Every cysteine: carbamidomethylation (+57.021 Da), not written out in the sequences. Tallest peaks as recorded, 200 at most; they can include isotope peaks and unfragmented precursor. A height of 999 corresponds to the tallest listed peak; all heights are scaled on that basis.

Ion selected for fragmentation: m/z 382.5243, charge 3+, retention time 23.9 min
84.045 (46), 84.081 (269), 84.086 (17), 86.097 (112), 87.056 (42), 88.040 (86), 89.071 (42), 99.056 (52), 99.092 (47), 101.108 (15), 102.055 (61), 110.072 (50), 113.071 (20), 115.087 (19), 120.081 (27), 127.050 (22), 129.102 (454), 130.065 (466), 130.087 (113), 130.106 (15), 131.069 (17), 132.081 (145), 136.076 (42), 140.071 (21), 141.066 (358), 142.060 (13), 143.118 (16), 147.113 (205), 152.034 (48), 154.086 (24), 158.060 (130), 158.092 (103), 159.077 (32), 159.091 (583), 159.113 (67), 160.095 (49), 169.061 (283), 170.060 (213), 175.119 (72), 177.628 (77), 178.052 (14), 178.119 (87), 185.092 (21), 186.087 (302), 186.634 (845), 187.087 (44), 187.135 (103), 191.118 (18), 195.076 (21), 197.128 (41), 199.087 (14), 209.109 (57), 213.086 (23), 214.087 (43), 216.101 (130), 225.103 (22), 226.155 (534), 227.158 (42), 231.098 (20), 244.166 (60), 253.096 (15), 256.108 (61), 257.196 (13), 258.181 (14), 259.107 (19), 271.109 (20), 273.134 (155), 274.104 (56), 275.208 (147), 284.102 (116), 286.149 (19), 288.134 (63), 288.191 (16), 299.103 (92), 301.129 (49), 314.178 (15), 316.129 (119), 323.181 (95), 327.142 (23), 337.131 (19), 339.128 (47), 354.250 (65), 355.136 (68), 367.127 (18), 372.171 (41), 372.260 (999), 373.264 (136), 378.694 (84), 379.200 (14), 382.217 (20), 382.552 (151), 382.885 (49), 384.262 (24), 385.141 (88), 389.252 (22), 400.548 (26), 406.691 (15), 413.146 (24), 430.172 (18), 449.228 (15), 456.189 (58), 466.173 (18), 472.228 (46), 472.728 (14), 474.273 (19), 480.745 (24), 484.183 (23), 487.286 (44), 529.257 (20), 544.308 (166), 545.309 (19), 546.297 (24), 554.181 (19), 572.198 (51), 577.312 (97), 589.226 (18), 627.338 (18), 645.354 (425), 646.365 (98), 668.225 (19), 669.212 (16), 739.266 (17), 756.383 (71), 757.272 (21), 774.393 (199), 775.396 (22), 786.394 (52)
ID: ANWETGDPKK
P(correct): 99%
Other candidates: nothing close
Formula: C50H76N14O17
Mass error: -0.2 ppm
Matched intensity: 68%
Cleavages seen: 8 of 9
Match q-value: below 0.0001
Source protein: ATP synthase subunit alpha (atpA, A0A9R0P570)
Neutral mass: 1144.551 Da
Order taken from the database: A1-N2
Annotated peaks: 84.05: imm(E-H2O), 84.08: imm(K-NH3), 87.06: imm(N), 88.04: imm(D), 101.11: imm(K), 102.06: imm(E), 129.10: y1-H2O, 130.09: y1-NH3, 130.11: y1-H2O iso1, 141.07: internal-TG-H2O, 147.11: y1, 158.09: a2, 159.08: internal-TG, 159.09: imm(W), 160.10: imm(W) iso1, 169.06: b2-NH3, 178.12: y3-NH3^2, 185.09: internal-DP-CO, 186.09: b2, 186.63: y3^2, 187.14: y3^2 iso1, 213.09: internal-DP, 226.16: internal-PK, 227.16: internal-PK iso1, 231.10: internal-ET, 257.20: y2-H2O, 258.18: y2-NH3, 273.13: internal-NW-CO, 274.10: internal-TGD, 275.21: y2, 288.13: internal-WE-CO, 301.13: internal-NW, 314.18: y6-H2O^2, 316.13: internal-WE, 323.18: y6^2, 354.25: y3-H2O, 355.14: b3-NH3, 372.26: y3, 373.26: y3 iso1, 378.69: y7-H2O^2, 430.17: internal-NWE, 472.23: y8-NH3^2, 472.73: y8-NH3^2 iso1, 480.75: y8^2, 484.18: b4-NH3, 487.29: y4, 544.31: y5, 545.31: y5 iso1, 645.35: y6, 756.38: y7-H2O, 757.27: b7-NH3, 774.39: y7, 775.40: y7 iso1

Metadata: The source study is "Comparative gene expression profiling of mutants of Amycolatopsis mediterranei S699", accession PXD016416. Biological source: Amycolatopsis mediterranei S699. The sample: material: cells. The digest was prepared with trypsin. The mass spectrometer used for acquisition was Q Exactive.